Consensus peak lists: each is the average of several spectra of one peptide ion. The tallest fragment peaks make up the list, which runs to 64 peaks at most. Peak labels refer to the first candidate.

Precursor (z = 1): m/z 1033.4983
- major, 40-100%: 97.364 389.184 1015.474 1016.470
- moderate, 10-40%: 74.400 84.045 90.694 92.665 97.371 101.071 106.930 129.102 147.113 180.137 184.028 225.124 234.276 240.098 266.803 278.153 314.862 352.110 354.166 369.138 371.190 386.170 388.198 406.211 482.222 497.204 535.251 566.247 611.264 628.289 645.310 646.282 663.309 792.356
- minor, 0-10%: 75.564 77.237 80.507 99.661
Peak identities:
147.113: y1 +K
278.153: y2 +M
406.211: y3 +Q
535.251: y4 +E
663.309: y5 +Q
792.356: y6 +E
371.190: b3 +QLE
628.289: b5 +QE
129.102: y1-18
388.198: y3-18
645.310: y5-18
646.282: y5-17
482.222: b4-17
611.264: b5-17
101.071: a1
1015.474: parent-18
1016.470: parent-17
386.170: int QEQ
84.045: imm(E-18)
Top hit: QLEQEQMK
Reliability: 0.99
Mods: none | Formula: C42H72N12O16S | Matched intensity: 53% | Backbone bonds with an ion: 6 of 7 | From protein: Large ribosomal subunit protein bL19 (rplS, P0A7K6) | Location: 7-14 | Taxon: Escherichia coli

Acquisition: The origin of the sample is Escherichia coli. MS2 fragmentation method: HCD.